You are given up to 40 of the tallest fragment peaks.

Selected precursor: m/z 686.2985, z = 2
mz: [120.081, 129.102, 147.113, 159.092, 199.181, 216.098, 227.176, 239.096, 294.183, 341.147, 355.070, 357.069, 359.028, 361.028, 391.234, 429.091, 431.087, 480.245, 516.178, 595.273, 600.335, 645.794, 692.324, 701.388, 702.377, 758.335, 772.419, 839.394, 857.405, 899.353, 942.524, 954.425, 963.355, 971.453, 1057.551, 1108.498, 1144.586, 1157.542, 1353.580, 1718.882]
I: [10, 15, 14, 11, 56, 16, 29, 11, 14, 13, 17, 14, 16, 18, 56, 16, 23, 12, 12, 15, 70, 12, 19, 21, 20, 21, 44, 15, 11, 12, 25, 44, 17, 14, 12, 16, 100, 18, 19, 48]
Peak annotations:
* 147.113 = y_1 +K
* 294.183 = y_2 +F
* 391.234 = y_3 +P
* 692.324 = y_6 +ADD
* 839.394 = y_7 +F
* 954.425 = y_8 +D
* 129.102 = y_1-H2O
* 1108.498 = y_10-CH4SO
* 516.178 = b_5-NH3
* 963.355 = b_9-H2O
* 120.081 = imm. F
Candidates: {"QAAM[Oxidation]DFADDPFK": 0.99}
Modifications: oxidation on M4
Calculated mass: 1370.5813 Da
Precursor error: +0.9 ppm
Cleavages seen: 6 of 11
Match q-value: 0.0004
Organism: Trichoplusia ni
Order not fixed by the main ion series: Q1-M4, A7-D9

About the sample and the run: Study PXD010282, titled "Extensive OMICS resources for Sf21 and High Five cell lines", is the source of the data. Species in the dataset: Spodoptera frugiperda and Trichoplusia ni. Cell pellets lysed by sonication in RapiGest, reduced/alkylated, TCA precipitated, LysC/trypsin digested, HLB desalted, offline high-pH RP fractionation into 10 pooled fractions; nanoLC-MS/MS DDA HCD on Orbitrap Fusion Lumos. Conditions of this sample: strain: High Five; material: cells; extract: tryptic peptides, high pH reversed-phase prefractionated; method: MaxQuant Andromeda peak list, HCD FTMS. Enzyme: trypsin. These are deconvoluted peaks, so an ion of higher charge, the precursor included, can appear at its 1+ m/z.